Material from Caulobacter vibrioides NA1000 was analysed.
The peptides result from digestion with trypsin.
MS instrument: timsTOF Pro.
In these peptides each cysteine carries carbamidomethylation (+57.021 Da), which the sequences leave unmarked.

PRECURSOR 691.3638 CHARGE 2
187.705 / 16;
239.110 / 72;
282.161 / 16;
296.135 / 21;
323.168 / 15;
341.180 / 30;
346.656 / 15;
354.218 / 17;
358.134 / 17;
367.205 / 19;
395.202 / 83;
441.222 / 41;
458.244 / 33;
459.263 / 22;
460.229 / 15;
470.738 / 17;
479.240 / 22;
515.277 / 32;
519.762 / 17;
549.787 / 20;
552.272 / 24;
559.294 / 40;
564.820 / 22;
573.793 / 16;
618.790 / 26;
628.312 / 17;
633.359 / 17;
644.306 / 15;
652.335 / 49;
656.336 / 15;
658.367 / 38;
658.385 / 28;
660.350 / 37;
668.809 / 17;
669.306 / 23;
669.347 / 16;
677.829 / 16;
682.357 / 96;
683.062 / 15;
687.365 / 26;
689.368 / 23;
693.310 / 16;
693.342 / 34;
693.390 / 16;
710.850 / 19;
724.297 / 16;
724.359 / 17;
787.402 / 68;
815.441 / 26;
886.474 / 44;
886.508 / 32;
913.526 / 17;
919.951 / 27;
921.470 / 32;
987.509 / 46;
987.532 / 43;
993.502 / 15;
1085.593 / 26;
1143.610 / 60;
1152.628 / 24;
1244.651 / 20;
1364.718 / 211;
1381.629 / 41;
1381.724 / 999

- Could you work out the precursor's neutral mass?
  Computed: 1380.713 Da. Method: (m/z − 1.00728) × 2.

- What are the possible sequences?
  HTGVTVEVTPWR
Match probability: 99%

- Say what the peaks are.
  1381.724 -> precursor, 682.357 -> precursor-H2O²⁺, 395.202 -> b4, 239.110 -> b2, 787.402 -> y6, 1143.610 -> y10, 886.474 -> y7, 987.532 -> y8, 441.222 -> y3-NH3, 559.294 -> y4, 658.367 -> y5, 458.244 -> y3, 296.135 -> b3, 1244.651 -> y11, 367.205 -> a4, 724.359 -> b7

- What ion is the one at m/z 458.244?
  m/z 458.244 corresponds to y3, i.e. the last 3 residues (PWR), charge 1+.

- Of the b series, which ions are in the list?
  b2, b3, b4 and b7.